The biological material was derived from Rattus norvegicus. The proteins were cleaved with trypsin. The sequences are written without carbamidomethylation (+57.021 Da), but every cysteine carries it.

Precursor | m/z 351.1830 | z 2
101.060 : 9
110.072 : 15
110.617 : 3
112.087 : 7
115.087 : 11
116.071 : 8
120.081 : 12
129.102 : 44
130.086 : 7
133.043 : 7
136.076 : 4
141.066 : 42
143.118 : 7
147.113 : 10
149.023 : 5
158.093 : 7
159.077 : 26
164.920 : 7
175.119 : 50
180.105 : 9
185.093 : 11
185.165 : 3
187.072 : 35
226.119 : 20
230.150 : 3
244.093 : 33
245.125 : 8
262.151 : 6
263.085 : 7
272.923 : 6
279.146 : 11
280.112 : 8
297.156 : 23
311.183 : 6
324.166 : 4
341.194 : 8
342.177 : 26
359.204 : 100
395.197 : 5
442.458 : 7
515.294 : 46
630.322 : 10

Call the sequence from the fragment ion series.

In neutral form, the 2+ precursor at m/z 351.1830 has a mass of 700.351 Da.

y series from the C-terminal end, starting value H2O + H+ (19.018):
y1 175.119: +156.101 = R
y2 262.151: +87.032 = S
y3 359.204: +97.053 = P
y? 515.294: +156.090 = a gap that may be R, or G + V (this step gives no order)
y? 630.322: +115.028 = D
Interval from the last y ion to the full peptide (MH+): 71.04 = A

b ladder from the N-terminus, baseline proton = 1.007:
b? 187.072: +186.065 = a gap that may be W, or A + D, or E + G (this step gives no order)
b? 244.093: +57.021 = G

Joining the ladders at b 244.093 and y 359.204: 99.07 = V

The peptide assignment is ADGVPSR, for which the calculated mass is 700.350 Da.

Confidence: confident, 99%
Identified fragments: 359.20 [y3] | 175.12 [y1] | 515.29 [y5] | 187.07 [b2] | 244.09 [b3] | 159.08 [a2] | 342.18 [prec-18^2] | 185.09 [internal PS] | 630.32 [y6] | 245.13 [y2-17] | 341.19 [y3-18] | 112.09 [imm. R-17] | 158.09 [y1-17] | 262.15 [y2]